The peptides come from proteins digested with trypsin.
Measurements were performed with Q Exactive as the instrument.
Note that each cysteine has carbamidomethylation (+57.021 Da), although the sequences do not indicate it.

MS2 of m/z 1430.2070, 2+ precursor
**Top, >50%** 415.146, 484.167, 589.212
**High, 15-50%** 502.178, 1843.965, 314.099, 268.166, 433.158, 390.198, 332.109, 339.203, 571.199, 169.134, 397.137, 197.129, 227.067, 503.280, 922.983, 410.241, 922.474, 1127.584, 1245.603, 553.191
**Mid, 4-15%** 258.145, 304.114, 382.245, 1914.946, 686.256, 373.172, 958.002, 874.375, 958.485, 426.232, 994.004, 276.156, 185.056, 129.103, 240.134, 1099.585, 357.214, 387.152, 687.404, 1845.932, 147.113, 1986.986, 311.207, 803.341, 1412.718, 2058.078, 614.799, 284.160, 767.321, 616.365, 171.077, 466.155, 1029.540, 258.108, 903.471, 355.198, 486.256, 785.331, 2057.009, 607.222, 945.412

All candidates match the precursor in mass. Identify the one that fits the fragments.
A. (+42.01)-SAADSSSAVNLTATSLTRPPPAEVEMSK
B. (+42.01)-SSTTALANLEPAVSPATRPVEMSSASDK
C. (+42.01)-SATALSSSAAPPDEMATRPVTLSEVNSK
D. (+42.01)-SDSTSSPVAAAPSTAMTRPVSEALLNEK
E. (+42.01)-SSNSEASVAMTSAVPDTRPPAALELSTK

The answer is (+42.01)-SDSTSSPVAAAPSTAMTRPVSEALLNEK, option D. Counting the matched b and y ions gives 2 for A, 1 for B, 3 for C, 17 for D and 1 for E.

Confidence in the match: 99%
Fragment annotation: 147.11: y1; 276.16: y2; 390.20: y3; 503.28: y4; 616.37: y5; 687.40: y6; 903.47: y8; 1099.59: y10; 1843.97: y17; 922.47: y17²⁺; 958.00: y18²⁺; 332.11: b3; 433.16: b4; 607.22: b6; 803.34: b8; 874.38: b9; 945.41: b10; 129.10: y1-H2O; 258.15: y2-H2O; 373.17: y3-NH3; 486.26: y4-NH3; 227.07: b2-H2O; 314.10: b3-H2O; 415.15: b4-H2O; 502.18: b5-H2O; 589.21: b6-H2O; 686.26: b7-H2O; 785.33: b8-H2O; 304.11: a3; 169.13: int(PV-CO); 197.13: int(PV); 240.13: int(AAP); 268.17: int(PVA); 284.16: int(SPV); 339.20: int(PVAA); 355.20: int(SPVA); 410.24: int(PVAAA); 922.98: y17²⁺ isotope